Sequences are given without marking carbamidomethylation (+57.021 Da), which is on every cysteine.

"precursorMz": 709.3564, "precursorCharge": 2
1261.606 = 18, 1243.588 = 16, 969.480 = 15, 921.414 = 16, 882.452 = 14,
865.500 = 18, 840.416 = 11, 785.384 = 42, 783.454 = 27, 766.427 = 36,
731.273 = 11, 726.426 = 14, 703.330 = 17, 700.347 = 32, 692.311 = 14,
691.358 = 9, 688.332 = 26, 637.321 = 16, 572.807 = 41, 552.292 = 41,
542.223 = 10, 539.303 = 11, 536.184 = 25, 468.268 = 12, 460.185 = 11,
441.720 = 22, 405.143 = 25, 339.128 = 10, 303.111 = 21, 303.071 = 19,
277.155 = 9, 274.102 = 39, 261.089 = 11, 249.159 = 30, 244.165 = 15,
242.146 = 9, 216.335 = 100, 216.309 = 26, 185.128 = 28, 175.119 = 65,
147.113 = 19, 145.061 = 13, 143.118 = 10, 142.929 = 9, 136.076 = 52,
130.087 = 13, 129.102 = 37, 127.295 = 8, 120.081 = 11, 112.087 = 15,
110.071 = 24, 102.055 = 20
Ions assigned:
y1: 175.12
y7: 726.43
y8: 783.45
y11++: 572.81
y12++: 637.32
b2: 145.06
b3: 274.10
b4: 405.14
b5: 536.18
b13: 1243.59
y4-NH3: 468.27
y5-NH3: 539.30
y8-NH3: 766.43
y9-NH3: 865.50
b8-H2O: 731.27
prec-H2O++: 700.35
E immonium: 102.06
R-NH3 immonium: 112.09
ID: SGEMMVGGLAPGRR, probability 0.99
Mods: none; Formula: C57H100N20O18S2; Intensity explained: 37%; Measured neutral mass: 1416.698 Da; Order taken from the database: S1-G2, G8-R13

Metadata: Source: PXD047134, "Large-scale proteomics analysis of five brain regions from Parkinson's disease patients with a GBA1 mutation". The biological source of the sample is Homo sapiens. Experimental condition: material: brain tissue; clinical group: idiopathic Parkinson's disease. Digestion of the proteins employed trypsin. Recorded with HCD fragmentation (instrument: Q Exactive HF).